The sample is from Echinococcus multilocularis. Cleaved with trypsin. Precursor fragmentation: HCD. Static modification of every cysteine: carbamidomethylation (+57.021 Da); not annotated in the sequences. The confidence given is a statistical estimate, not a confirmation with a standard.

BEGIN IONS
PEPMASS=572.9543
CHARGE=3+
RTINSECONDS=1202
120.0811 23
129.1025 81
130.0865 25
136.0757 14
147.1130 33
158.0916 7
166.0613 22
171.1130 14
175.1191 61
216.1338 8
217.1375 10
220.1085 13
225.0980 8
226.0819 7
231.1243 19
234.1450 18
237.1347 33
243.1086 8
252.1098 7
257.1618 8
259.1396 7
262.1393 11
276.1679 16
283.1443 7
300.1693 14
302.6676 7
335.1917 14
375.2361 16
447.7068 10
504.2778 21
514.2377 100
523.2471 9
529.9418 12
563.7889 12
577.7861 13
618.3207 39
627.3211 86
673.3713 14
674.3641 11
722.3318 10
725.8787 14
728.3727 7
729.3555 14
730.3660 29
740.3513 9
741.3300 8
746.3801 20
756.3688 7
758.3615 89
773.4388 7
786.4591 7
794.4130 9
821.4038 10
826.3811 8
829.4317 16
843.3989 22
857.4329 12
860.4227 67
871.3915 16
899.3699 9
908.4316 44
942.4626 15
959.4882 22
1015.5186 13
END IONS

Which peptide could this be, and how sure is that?
* QRGGDIMVNQNEVTR, probability 0.99

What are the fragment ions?
514.2377 -> b5, 758.3615 -> b7, 627.3211 -> b6, 860.4227 -> y7, 175.1191 -> y1, 618.3207 -> y5, 730.3660 -> a7, 843.3989 -> y7-NH3, 959.4882 -> y8, 504.2778 -> y4, 746.3801 -> y6, 375.2361 -> y3, 276.1679 -> y2, 829.4317 -> a8, 942.4626 -> y8-NH3, 729.3555 -> y6-NH3, 857.4329 -> b8, 740.3513 -> b7-H2O, 243.1086 -> internal NQ, 741.3300 -> b7-NH3, 158.0916 -> y1-NH3, 259.1396 -> y2-NH3, 728.3727 -> y6-H2O

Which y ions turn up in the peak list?
y1, y2, y3, y4, y5, y6, y7 and y8.

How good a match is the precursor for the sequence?
Compared with the calculated m/z (572.9530), the error amounts to +2.2 ppm.

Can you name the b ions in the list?
b5, b6, b7 and b8.